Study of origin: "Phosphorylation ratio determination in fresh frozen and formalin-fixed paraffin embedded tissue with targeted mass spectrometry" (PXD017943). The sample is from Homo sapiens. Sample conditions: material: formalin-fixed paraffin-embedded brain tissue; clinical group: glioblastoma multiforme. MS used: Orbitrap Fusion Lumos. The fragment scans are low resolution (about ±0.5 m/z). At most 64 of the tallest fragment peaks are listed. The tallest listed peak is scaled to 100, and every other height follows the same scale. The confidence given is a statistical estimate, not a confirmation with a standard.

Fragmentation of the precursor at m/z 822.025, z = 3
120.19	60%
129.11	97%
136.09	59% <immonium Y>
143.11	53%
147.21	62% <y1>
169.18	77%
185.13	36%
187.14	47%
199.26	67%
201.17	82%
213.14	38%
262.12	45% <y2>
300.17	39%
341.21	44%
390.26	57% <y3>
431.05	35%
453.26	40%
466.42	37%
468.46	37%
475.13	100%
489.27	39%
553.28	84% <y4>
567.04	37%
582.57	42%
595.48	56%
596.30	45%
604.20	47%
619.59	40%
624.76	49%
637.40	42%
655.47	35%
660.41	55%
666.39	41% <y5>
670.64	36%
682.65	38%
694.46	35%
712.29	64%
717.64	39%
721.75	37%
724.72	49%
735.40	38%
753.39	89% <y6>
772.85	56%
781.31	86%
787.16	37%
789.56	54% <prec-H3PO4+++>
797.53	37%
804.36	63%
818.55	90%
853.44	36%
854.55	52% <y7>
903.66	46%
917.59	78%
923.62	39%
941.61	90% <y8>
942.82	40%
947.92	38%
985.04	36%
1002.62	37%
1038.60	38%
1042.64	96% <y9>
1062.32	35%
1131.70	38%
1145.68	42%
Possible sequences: {"QGSPDQVS[Phospho]PVSEMTSTSLYQDK": "70%", "QGSPDQVSPVS[Phospho]EMTSTSLYQDK": "15%", "QGS[Phospho]PDQVSPVSEMTSTSLYQDK": "5%"}